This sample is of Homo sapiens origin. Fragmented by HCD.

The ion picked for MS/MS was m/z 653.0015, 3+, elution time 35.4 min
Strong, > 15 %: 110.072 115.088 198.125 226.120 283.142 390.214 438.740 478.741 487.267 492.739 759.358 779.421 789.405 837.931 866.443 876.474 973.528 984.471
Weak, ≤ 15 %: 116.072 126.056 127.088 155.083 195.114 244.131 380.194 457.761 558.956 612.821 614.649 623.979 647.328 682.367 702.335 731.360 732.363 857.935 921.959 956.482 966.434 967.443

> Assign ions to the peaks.
110.072: imm H
127.088: int GP-CO
155.083: int GP
195.114: int PP
198.125: a2
226.120: b2
244.131: y2
283.142: b3
380.194: b4
390.214: y7++
438.740: y8++
487.267: y9++
492.739: b10++
558.956: y16+++
612.821: y12++
647.328: precursor-NH3+++
682.367: y6
732.363: y14-NH3++
779.421: y7
789.405: y15++
837.931: y16++
857.935: y17-NH3++
866.443: y17++
876.474: y8
921.959: y18-NH3++
967.443: b10-NH3
973.528: y9
984.471: b10

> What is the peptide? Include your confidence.
PQGPPQQGGHPPPPQGRPQ
Estimated probability: 99%
Could also be: none